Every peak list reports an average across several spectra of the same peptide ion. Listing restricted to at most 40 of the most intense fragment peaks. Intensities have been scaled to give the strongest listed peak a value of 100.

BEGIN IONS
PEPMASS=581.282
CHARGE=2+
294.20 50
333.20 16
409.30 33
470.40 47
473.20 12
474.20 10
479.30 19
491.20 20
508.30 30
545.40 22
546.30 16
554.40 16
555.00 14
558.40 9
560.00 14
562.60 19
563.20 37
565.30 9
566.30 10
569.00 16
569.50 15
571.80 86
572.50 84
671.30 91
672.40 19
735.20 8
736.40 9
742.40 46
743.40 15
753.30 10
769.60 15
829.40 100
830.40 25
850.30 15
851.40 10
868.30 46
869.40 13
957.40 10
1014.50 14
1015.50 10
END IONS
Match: FGQSAYVDFK 99%
Theoretical neutral mass: 1160.5502 Da; Protein: Probable aminomethyltransferase, mitochondrial (gcv1, O14110); Residues: 192-201; Protein's organism: Schizosaccharomyces pombe; Order not fixed by the main ion series: F9-K10
Ions assigned:
294.20: y2
409.30: y3
508.30: y4
671.30: y5
742.40: y6
829.40: y7
957.40: y8
479.30: y8 2+
1014.50: y9
333.20: b3
491.20: b5
753.30: b7
868.30: b8
473.20: b5-H2O
736.40: b7-NH3
850.30: b8-H2O
571.80: precursor-H2O 2+
672.40: y5 iso1
743.40: y6 iso1
830.40: y7 iso1
869.40: b8 iso1

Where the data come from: The origin of the sample is Schizosaccharomyces pombe. Note that fragmentation was by CID. The fragment scans are low resolution (about ±0.5 m/z).